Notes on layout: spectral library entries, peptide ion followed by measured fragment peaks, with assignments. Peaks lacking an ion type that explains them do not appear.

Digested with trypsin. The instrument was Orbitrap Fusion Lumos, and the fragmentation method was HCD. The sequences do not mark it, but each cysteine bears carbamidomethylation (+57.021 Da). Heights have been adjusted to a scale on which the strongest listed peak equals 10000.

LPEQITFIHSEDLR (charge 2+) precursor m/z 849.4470
(110.072, 775) imm(H)
(120.081, 1534) imm(F)
(175.120, 2517) y1
(183.150, 1718) a2
(211.145, 1426) b2
(288.204, 10000) y2
(340.188, 1425) b3
(343.199, 566) QIT internal
(355.163, 5166) PEQ internal
(403.231, 734) y3
(440.252, 1195) a4
(468.247, 4172) b4
(553.337, 1671) a5
(581.334, 1736) b5
(619.307, 2108) y5
(671.350, 755) y11-NH3++
(679.859, 588) y11++
(756.366, 5010) y6
(784.400, 663) y13-NH3++
(792.907, 3452) y13++
(793.408, 3743) y13++ iso1
(829.448, 926) b7
(840.446, 659) precursor-H2O++
(840.944, 1108) precursor-NH3++
(869.450, 2976) y7
(1016.519, 2969) y8
(1117.567, 6973) y9
(1230.651, 2279) y10
(1341.683, 640) y11-NH3
(1358.709, 908) y11
(1410.694, 798) b12
(1487.753, 928) y12
Probability correct: 0.99

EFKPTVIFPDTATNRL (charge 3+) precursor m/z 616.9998
(120.081, 10000) imm(F)
(296.125, 328) PDT-H2O internal
(298.178, 391) PTV internal
(314.136, 642) PDT internal
(402.247, 353) y3
(411.262, 651) PTVI internal
(435.229, 1893) y8-H2O++
(444.235, 5791) y8++
(503.296, 1699) y4
(517.769, 1189) y9++
(558.330, 473) PTVIF internal
(574.333, 1476) y5
(675.381, 2856) y6
(684.374, 1119) b6-H2O
(702.384, 1774) b6
(772.398, 351) y7-H2O
(790.408, 2656) y7
(797.458, 1731) b7-H2O
(815.469, 2234) b7
(869.450, 798) y8-H2O
(887.460, 7524) y8
(944.527, 732) b8-H2O
(962.536, 1311) b8
(1034.529, 876) y9
Probability correct: 0.99

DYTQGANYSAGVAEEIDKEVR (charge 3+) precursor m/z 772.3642
(136.076, 7919) imm(Y)
(175.119, 3263) y1
(251.103, 8461) a2
(274.188, 1434) y2
(279.098, 3168) b2
(362.136, 1371) b3-H2O
(380.147, 1509) b3
(701.864, 1940) y13++
(783.396, 1444) y14++
(840.417, 2380) y15++
(875.934, 1811) y16++
(904.446, 10000) y17++
(959.964, 1884) y18-NH3++
(968.474, 2579) y18++
(1018.999, 2449) y19++
(1088.556, 2129) y9
Probability correct: 0.99